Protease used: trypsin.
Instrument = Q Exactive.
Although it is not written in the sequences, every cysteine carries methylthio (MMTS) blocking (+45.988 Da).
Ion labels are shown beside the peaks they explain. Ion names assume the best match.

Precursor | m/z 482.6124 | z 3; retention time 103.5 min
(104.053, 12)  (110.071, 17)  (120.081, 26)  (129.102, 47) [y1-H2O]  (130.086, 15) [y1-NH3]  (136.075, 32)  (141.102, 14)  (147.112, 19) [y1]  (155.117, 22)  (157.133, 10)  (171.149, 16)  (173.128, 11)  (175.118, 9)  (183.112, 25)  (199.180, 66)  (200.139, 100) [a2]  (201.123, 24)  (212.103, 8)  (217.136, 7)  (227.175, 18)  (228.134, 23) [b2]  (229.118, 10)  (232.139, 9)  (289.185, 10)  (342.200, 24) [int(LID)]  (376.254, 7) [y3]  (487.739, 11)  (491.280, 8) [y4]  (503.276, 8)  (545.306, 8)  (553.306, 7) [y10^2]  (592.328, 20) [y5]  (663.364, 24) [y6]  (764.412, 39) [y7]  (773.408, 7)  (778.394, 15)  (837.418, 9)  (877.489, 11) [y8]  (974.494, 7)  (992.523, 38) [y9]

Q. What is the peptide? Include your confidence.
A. NILIDITATDKTK, firm

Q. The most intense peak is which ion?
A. The m/z 200.139 peak is a2, meaning the first 2 residues (NI), charge 1+, minus CO.

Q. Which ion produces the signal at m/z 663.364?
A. The peak at m/z 663.364 comes from y6, that is, the last 6 residues (ATDKTK), charge 1+.